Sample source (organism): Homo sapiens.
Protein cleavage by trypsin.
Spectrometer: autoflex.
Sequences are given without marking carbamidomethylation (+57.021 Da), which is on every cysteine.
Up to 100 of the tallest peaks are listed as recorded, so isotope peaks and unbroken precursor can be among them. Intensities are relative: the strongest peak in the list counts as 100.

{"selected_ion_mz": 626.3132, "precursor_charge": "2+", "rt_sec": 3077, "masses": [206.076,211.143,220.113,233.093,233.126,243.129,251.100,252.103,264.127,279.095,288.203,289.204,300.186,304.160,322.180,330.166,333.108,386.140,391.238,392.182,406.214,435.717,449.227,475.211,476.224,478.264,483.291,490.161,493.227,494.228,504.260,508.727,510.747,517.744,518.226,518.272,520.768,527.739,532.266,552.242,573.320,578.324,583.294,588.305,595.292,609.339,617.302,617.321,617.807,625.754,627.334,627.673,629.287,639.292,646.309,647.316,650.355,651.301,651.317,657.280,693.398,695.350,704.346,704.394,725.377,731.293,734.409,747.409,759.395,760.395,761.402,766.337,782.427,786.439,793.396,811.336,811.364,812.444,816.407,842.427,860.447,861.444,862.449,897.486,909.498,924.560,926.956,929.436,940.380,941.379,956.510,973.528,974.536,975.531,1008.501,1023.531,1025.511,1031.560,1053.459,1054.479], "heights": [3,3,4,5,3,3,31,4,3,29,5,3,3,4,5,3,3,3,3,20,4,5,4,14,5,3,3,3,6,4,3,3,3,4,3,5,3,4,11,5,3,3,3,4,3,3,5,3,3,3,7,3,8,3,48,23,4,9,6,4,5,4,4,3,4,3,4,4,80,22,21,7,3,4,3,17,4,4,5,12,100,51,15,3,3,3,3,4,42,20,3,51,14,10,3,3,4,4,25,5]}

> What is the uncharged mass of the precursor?
The expression (m/z − 1.00728) × 2 evaluates to 1250.612 Da.

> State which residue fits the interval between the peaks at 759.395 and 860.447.
The gap comes to 101.052. The residue that fits is threonine (T), residue mass 101.048.

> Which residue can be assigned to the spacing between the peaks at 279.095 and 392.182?
The step is 113.087; leucine or isoleucine (L/I) has residue mass 113.084 and matches it.

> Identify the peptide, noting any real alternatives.
- DYLTLNEDLR, probability 99%

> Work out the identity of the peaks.
288.203	y2 +LR
532.266	y4 +ED
646.309	y5 +N
759.395	y6 +L
860.447	y7 +T
973.528	y8 +L
279.095	b2 +DY
392.182	b3 +L
493.227	b4 +T
629.287	y5-NH3
842.427	y7-H2O
956.510	y8-NH3
478.264	y8-H2O++
475.211	b4-H2O
588.305	b5-H2O
251.100	a2
617.302	p-H2O++
252.103	a2 13C
617.807	p-H2O++ 13C
647.316	y5 13C
760.395	y6 13C
761.402	y6 13C2
861.444	y7 13C
862.449	y7 13C2
974.536	y8 13C
Likely co-fragmented peptide: SIIECVDDFR [z=2] - y4 552.242, y6 811.336, y7 940.380, y8 1053.459